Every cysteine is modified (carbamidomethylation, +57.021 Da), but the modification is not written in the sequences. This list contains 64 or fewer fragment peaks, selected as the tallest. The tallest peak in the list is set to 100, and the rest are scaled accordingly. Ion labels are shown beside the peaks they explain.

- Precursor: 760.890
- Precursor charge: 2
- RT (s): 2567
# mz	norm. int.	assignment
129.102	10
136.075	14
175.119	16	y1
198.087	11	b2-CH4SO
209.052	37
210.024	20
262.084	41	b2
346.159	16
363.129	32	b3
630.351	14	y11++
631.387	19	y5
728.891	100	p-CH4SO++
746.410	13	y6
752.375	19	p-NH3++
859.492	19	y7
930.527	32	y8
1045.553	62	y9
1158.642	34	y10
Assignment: M[Oxidation]NTLDALDKQSLR [0.99]
Molecular formula: C62H109N19O23S
Cleavages seen: 8 of 12
Species: Amycolatopsis mediterranei
Order not shown by the fragments: M1-N2, K9-L12

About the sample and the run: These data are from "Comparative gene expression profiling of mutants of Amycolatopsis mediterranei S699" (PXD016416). Sampled organism(s): Amycolatopsis mediterranei S699. The proteins were cleaved with trypsin. The instrument in this experiment was Q Exactive.